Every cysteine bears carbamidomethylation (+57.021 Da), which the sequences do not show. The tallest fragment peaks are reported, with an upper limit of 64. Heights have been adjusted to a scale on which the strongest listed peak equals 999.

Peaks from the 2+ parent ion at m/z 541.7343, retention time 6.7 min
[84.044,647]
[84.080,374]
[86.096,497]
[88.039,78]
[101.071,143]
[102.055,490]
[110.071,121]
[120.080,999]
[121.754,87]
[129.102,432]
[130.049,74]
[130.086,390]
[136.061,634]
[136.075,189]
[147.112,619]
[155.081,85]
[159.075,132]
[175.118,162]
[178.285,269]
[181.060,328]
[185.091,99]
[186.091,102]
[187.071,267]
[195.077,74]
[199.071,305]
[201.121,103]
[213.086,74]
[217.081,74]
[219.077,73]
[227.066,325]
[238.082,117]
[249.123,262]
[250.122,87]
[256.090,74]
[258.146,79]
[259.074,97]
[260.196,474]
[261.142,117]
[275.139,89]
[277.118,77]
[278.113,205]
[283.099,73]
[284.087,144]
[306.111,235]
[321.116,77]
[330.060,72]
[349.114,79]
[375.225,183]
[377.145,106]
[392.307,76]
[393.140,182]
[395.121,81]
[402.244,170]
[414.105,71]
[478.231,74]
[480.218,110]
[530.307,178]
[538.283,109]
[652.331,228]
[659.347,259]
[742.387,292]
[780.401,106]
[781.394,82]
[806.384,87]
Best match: EDGENYDIK
P(correct): 99%
Also possible: n/a
Mods: none | Molecular formula: C45H67N11O20 | Intensity explained: 42% | Backbone bonds with an ion: 5 of 8 | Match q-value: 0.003 | Protein: Tubulin-specific chaperone A (TBCA, O75347) | Taxon: Homo sapiens | Neutral mass: 1081.454 Da | Cleavage: one end was not made by the enzyme
Ions assigned: E-H2O immonium = 84.044, K-NH3 immonium = 84.080, L/I immonium = 86.096, D immonium = 88.039, a1 = 102.055, y1-H2O = 129.102, y1-NH3 = 130.086, Y immonium = 136.075, y1 = 147.112, a2 = 217.081, b2-H2O = 227.066, y2 = 260.196, b3-H2O = 284.087, y3 = 375.225, internal-NYD = 393.140, y4 = 538.283, y5 = 652.331

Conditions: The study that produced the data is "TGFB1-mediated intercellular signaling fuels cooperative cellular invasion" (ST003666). The sample material stems from Homo sapiens. Sample details: material: conditioned medium; strain: leader subpopulation. Digest: trypsin. Acquisition details: instrument Thermo Orbitrap Fusion Lumos Tribrid, fragmentation HCD.